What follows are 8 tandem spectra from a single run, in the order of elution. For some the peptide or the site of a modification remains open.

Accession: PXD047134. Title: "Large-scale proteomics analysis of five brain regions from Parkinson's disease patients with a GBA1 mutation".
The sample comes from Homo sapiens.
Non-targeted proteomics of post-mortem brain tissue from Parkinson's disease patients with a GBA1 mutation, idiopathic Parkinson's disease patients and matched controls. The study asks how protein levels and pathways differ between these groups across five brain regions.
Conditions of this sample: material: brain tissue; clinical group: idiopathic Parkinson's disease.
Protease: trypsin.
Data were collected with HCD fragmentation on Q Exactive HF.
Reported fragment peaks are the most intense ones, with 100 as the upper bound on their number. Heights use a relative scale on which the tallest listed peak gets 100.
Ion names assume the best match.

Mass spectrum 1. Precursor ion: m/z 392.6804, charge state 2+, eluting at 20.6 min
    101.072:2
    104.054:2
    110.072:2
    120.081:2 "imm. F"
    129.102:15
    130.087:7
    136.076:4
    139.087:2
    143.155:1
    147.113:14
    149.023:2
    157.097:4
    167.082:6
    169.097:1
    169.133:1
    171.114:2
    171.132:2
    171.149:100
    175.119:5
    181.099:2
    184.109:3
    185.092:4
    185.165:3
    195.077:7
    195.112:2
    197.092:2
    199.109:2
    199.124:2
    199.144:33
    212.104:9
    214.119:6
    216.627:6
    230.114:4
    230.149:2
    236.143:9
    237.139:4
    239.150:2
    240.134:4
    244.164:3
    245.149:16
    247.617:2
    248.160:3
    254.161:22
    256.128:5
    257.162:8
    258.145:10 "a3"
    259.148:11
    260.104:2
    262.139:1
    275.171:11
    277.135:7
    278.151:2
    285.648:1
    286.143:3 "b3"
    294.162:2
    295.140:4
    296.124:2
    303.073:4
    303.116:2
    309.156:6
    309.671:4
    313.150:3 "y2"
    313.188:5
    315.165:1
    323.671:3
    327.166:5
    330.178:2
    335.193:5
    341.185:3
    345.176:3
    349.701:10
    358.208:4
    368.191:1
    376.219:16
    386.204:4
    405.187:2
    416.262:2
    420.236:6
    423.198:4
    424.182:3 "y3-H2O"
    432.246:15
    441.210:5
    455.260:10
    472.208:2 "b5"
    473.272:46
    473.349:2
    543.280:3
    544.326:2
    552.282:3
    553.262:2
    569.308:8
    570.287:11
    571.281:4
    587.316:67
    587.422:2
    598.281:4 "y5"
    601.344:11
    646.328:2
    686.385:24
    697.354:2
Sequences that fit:
#1 ADVGEFF 70%
#2 anything else 30%
Probably mixed in: VVNPTQK (2+), giving 147.11 -> y1; 199.14 -> b2; 275.17 -> y2; 313.19 -> b3; 376.22 -> y3; 473.27 -> y4; 587.32 -> y5; 686.39 -> y6

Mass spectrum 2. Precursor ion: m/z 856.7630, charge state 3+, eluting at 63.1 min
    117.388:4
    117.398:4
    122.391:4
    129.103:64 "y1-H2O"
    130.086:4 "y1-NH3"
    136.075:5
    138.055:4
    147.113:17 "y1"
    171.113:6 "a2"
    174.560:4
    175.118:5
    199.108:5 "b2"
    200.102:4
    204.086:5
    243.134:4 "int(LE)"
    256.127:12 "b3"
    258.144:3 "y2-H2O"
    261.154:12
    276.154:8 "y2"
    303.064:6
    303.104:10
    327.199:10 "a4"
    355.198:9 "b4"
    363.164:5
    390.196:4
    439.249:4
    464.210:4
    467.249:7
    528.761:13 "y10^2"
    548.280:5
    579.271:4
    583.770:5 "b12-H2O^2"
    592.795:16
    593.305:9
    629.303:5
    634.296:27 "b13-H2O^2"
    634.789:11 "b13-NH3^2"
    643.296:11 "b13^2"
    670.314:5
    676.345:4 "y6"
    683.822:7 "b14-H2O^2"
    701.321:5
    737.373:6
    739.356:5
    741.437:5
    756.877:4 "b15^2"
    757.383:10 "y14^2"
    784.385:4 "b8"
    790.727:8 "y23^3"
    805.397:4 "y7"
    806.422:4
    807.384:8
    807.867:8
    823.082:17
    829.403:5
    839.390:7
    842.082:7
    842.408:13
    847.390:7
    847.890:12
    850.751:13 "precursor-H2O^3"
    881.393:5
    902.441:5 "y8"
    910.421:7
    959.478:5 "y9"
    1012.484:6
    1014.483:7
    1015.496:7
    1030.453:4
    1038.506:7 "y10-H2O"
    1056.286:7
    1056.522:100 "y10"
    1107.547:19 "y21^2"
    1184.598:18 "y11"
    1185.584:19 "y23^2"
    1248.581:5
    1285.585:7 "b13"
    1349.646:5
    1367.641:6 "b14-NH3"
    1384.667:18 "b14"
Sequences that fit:
#1 TPGVGKEDAAEETVKPGPEEGTLEK 99%
Molecular formula: C109H178N28O43
Monoisotopic mass: 2567.2603 Da
Matched intensity: 61%
Source protein: Microtubule-associated protein 1A (MAP1A, P78559)
Organism: Homo sapiens

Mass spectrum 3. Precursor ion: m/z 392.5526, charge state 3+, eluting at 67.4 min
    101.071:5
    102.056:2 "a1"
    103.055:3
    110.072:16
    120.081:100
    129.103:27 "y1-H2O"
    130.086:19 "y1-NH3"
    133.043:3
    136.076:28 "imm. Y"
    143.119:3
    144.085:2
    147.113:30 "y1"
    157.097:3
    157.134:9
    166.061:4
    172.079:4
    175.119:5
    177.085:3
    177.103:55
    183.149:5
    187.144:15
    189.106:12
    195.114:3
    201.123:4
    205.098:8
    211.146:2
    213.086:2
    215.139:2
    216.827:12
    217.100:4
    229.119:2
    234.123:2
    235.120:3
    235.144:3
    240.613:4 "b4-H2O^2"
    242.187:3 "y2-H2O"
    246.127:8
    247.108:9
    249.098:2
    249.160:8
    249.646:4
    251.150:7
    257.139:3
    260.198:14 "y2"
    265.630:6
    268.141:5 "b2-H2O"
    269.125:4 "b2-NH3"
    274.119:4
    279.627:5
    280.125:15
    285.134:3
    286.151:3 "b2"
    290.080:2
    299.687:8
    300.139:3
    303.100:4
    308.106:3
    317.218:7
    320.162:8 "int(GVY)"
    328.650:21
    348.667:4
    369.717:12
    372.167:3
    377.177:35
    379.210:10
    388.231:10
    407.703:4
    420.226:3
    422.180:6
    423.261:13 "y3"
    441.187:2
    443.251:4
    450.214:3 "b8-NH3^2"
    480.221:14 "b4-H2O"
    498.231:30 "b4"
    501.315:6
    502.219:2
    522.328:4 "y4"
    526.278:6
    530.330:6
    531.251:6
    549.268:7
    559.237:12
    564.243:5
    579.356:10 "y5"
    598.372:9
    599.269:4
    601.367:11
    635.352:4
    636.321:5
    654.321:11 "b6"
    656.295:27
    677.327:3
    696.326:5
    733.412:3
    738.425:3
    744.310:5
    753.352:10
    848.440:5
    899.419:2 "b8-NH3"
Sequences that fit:
#1 ERPDVGVYIK 99%
Molecular formula: C53H86N14O16
Monoisotopic mass: 1174.6346 Da
Matched intensity: 27%
Source protein: Kinesin-like protein KIF3A (KIF3A, Q9Y496)
Organism: Homo sapiens
Probably mixed in: QYFHAGGVGLK (3+), giving 317.22 -> y3; 530.33 -> y6; 601.37 -> y7; 738.43 -> y8

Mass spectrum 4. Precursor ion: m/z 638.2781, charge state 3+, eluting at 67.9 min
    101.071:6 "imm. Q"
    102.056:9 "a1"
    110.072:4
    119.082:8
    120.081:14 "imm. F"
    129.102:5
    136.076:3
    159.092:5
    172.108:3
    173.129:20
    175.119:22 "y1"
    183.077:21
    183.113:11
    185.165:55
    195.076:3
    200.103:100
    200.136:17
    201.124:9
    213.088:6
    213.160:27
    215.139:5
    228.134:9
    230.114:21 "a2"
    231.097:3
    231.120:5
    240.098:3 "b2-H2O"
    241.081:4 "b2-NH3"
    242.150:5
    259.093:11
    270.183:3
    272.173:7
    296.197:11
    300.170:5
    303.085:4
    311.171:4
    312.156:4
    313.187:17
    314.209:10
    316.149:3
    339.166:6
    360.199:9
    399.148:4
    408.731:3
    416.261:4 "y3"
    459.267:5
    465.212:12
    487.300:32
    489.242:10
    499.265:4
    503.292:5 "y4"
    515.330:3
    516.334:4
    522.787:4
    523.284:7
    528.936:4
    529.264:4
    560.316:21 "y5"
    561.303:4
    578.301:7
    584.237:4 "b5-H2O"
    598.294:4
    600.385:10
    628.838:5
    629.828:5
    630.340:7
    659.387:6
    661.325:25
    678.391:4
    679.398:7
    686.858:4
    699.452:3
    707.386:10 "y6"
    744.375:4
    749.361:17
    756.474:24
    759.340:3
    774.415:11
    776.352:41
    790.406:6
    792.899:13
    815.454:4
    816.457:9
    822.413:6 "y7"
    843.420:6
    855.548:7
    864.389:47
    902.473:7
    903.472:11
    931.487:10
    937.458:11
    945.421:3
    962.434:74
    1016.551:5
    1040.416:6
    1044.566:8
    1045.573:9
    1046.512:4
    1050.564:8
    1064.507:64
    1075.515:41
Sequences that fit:
#1 EQQDTAESSDDFGSQLR 90%
Molecular formula: C76H117N23O35
Monoisotopic mass: 1911.8082 Da
Matched intensity: 11%
Source protein: Protein bassoon (BSN, Q9UPA5)
Organism: Homo sapiens
Probably mixed in: VITVDGNIC[Carbamidomethyl]TGK (2+), giving 213.16 -> b2; 314.21 -> b3; 465.21 -> y4; 578.30 -> y5; 749.36 -> y7; 864.39 -> y8; 1064.51 -> y10

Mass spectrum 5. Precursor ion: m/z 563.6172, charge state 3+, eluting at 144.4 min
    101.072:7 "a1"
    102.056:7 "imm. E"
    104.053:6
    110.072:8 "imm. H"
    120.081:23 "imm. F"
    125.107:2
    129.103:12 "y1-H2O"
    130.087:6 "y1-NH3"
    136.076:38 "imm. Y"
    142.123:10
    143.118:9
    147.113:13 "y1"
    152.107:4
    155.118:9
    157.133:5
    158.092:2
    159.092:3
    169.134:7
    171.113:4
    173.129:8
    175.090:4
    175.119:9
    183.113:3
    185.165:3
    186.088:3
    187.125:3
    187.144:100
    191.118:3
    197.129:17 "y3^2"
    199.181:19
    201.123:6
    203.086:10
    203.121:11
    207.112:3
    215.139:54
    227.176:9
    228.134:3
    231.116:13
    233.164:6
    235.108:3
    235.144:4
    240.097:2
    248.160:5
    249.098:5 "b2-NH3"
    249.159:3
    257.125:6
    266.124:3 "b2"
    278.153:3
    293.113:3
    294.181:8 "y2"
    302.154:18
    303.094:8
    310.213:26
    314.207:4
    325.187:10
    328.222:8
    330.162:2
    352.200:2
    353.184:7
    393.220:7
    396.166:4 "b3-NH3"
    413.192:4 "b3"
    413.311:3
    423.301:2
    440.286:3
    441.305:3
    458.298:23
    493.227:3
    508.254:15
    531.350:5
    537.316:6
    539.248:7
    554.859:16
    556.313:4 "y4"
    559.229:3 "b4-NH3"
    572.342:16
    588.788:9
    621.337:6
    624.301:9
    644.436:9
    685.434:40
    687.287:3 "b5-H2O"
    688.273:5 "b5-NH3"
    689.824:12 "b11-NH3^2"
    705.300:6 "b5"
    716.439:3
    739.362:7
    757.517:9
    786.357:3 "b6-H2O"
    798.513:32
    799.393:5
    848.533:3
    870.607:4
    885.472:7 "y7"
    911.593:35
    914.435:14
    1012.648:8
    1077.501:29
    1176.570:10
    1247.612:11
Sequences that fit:
#1 QHFYEVSLEYVFK 99%
Molecular formula: C82H113N17O22
Monoisotopic mass: 1687.8246 Da
Matched intensity: 20%
Source protein: Rho GTPase-activating protein 26 (ARHGAP26, Q9UNA1)
Organism: Homo sapiens
Probably mixed in: LTLILNPLTK (2+), giving 215.14 -> b2; 248.16 -> y2; 328.22 -> b3; 441.31 -> b4; 458.30 -> y4; 572.34 -> y5; 798.51 -> y7; 911.59 -> y8; 1012.65 -> y9

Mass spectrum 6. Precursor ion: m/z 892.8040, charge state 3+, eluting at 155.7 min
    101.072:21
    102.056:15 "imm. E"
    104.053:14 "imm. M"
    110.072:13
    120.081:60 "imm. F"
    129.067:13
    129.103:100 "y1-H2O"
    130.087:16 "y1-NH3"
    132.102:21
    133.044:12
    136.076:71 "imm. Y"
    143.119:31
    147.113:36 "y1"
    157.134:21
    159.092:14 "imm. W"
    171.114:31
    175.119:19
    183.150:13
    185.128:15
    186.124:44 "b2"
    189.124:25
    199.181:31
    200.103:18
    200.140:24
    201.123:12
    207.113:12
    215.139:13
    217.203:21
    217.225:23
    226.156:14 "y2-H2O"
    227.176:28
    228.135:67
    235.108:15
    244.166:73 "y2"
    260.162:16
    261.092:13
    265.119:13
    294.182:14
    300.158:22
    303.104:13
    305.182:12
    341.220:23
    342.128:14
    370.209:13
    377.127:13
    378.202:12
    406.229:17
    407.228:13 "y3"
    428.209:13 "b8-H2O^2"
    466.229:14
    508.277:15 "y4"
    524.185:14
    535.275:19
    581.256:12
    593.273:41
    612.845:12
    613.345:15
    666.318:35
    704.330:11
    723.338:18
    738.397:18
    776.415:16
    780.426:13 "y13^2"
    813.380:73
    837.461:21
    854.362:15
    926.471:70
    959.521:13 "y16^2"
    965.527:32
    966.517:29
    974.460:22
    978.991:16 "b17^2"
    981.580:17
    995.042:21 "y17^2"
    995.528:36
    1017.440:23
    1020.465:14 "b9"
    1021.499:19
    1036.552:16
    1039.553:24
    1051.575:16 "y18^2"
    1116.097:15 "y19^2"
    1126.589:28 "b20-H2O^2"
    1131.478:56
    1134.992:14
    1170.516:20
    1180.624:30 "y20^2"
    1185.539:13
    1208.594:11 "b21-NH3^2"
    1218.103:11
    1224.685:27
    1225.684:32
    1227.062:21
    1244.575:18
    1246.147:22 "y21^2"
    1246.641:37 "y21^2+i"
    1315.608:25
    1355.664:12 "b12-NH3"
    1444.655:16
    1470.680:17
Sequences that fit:
#1 GKMEEIANFPVRPSDVWIVTYPK 99%
Molecular formula: C124H190N30O34S
Monoisotopic mass: 2675.3781 Da
Matched intensity: 32%
Source protein: Sulfotransferase 4A1 (SULT4A1, Q9BR01)
Organism: Homo sapiens

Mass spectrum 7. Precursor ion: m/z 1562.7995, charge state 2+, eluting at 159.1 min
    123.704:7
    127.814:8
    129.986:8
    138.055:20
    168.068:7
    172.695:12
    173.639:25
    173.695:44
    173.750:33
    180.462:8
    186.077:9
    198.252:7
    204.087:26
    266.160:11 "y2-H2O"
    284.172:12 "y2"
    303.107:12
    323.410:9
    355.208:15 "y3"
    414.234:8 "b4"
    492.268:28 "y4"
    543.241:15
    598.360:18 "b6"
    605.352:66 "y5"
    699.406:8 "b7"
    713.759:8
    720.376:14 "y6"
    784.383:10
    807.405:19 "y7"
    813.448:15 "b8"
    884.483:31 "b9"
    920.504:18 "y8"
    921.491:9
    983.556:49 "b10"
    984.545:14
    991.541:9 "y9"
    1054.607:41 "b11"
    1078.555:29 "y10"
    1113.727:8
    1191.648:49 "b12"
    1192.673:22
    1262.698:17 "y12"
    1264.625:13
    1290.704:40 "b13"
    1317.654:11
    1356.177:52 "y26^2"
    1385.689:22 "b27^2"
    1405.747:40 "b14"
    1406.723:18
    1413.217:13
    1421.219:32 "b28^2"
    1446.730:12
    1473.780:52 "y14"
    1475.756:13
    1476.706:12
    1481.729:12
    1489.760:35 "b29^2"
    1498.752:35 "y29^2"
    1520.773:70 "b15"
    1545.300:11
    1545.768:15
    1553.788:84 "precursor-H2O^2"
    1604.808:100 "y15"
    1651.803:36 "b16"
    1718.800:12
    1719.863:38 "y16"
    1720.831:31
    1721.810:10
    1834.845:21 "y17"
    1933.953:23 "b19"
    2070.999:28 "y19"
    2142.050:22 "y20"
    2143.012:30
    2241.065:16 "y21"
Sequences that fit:
#1 KVADALTNAVAHVDDMPNALSALSDLHAHK 99%
Molecular formula: C134H218N40O44S
Monoisotopic mass: 3123.5771 Da
Matched intensity: 69%
Source protein: Hemoglobin subunit alpha (HBA1, P69905)
Organism: Homo sapiens

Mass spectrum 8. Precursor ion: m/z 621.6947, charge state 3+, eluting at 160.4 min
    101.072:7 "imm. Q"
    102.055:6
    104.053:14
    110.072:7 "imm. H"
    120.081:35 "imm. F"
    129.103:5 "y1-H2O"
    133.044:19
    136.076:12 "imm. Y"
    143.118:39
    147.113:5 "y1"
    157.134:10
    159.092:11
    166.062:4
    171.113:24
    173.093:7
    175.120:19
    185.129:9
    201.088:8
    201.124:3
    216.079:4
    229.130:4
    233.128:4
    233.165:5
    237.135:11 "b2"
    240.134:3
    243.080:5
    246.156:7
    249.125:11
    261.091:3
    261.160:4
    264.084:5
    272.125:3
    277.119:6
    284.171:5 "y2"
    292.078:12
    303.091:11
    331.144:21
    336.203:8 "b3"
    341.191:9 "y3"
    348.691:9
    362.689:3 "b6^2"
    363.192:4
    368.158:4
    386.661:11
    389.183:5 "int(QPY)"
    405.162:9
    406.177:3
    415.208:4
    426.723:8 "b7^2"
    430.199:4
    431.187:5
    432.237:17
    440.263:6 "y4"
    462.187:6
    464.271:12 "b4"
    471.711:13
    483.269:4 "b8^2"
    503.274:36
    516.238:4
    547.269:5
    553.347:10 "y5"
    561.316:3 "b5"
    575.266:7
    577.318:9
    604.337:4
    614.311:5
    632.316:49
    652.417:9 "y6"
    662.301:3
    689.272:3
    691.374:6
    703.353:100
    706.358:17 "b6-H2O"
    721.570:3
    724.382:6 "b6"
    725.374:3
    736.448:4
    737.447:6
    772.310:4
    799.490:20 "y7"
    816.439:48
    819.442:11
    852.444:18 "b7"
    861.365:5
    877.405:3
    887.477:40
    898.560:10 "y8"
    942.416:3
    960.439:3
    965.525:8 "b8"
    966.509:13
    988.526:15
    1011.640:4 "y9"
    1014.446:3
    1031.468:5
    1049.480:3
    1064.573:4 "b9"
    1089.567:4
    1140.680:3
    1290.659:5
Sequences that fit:
#1 VHVQPYQIVFVLVGHK 99%
Molecular formula: C90H139N23O20
Monoisotopic mass: 1862.0567 Da
Matched intensity: 24%
Source protein: Ras-related protein Rab-39B (RAB39B, Q96DA2)
Organism: Homo sapiens
Probably mixed in: AVC[Carbamidomethyl]MLSNTTAIAEAWAR (3+), giving 171.11 -> b2; 175.12 -> y1; 246.16 -> y2; 331.14 -> b3; 432.24 -> y3; 462.19 -> b4; 503.27 -> y4; 575.27 -> b5; 632.32 -> y5; 662.30 -> b6; 703.35 -> y6; 816.44 -> y7; 887.48 -> y8; 988.53 -> y9; 1049.48 -> b10; 1089.57 -> y10